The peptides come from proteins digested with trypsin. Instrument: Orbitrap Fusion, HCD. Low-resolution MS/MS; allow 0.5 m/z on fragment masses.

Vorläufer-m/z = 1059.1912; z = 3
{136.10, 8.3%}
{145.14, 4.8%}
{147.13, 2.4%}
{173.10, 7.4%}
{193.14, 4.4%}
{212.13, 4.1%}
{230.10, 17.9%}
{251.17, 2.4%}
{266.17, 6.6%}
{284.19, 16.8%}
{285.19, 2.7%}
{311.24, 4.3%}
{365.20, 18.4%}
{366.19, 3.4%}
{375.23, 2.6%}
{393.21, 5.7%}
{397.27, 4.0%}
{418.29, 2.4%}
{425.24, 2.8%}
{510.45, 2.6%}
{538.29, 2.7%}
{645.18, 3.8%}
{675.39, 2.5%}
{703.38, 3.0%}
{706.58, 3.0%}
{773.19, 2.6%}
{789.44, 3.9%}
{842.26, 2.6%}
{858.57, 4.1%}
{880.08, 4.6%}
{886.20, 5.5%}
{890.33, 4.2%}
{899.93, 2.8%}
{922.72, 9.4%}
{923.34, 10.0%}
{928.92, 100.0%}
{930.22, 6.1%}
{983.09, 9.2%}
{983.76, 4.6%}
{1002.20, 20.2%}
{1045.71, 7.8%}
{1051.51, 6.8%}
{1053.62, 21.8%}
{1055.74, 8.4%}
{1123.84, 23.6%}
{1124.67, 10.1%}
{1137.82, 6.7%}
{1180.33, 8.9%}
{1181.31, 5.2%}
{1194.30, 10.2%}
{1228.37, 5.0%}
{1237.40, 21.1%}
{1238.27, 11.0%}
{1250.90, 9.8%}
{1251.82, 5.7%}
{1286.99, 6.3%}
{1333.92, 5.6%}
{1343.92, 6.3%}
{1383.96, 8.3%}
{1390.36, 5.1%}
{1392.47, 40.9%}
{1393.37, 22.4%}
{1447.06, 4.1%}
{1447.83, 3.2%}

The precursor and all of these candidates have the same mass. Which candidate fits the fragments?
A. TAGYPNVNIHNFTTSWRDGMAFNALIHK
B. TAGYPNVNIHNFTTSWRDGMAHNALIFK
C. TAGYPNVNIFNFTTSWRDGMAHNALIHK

The answer is A. Count the b and y ions that match: 20 for A, 14 for B and 18 for C.

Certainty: 99%
Assigned peaks: {"928.92": "y24³⁺", "1392.47": "y24²⁺", "1123.84": "y19²⁺", "1053.62": "precursor-H2O³⁺", "1237.40": "y21²⁺", "1002.20": "y26³⁺", "365.20": "a4", "230.10": "b3", "284.19": "y2", "922.72": "y24-H2O³⁺", "983.09": "y25³⁺", "1180.33": "y20²⁺", "136.10": "imm Y", "173.10": "b2", "266.17": "y2-H2O", "1343.92": "y23²⁺", "1286.99": "y22²⁺", "393.21": "b4", "1333.92": "b24²⁺", "1390.36": "b25²⁺", "145.14": "a2", "212.13": "b3-H2O", "397.27": "y3", "789.44": "a8", "703.38": "b7", "510.45": "y4", "375.23": "b4-H2O", "675.39": "a7", "147.13": "y1"}